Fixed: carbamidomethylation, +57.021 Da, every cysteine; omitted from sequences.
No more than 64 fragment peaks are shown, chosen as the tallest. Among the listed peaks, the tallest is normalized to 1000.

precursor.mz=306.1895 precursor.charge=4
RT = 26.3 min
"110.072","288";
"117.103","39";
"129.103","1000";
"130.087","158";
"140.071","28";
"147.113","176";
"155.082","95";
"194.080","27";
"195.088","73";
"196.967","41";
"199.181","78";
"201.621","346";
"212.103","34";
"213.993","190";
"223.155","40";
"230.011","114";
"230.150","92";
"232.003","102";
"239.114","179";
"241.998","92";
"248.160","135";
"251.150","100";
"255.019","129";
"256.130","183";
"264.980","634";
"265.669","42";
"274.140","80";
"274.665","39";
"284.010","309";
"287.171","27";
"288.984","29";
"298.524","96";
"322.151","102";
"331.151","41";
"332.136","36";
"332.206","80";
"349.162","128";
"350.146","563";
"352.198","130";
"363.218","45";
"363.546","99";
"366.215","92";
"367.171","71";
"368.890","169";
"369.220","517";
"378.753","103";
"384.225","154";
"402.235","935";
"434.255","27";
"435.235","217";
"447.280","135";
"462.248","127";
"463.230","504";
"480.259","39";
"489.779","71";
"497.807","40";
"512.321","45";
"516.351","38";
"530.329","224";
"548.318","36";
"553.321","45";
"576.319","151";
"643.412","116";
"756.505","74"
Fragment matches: 110.072 is H immonium, 129.103 is y1-H2O, 130.087 is y1-NH3, 147.113 is y1, 201.621 is y4^2, 230.150 is y2-H2O, 248.160 is y2, 256.130 is PGT internal, 265.669 is y5^2, 287.171 is y3-H2O, 298.524 is y8^3, 332.206 is y9^3, 349.162 is QTH-H2O internal, 352.198 is THL internal, 367.171 is QTH internal, 378.753 is y7^2, 384.225 is y4-H2O, 402.235 is y4, 447.280 is y8^2, 480.259 is QTHL internal, 497.807 is y9^2, 512.321 is y5-H2O, 530.329 is y5, 553.321 is y10-NH3^2, 643.412 is y6, 756.505 is y7
Peptide call: VQTHLIKPGTK [0.99]
Molecular formula: C55H96N16O15; Intensity explained: 48%; Protein match: Aurora kinase A- and ninein-interacting protein (AUNIP, Q9H7T9); Residues: 25-35; Organism: Homo sapiens; Measured neutral mass: 1220.729 Da; Residues the ladder does not order: V1-Q2, P8-G9

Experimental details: The biological source of the sample is Homo sapiens. The enzyme used for digestion was trypsin. Which fragmentation method? HCD.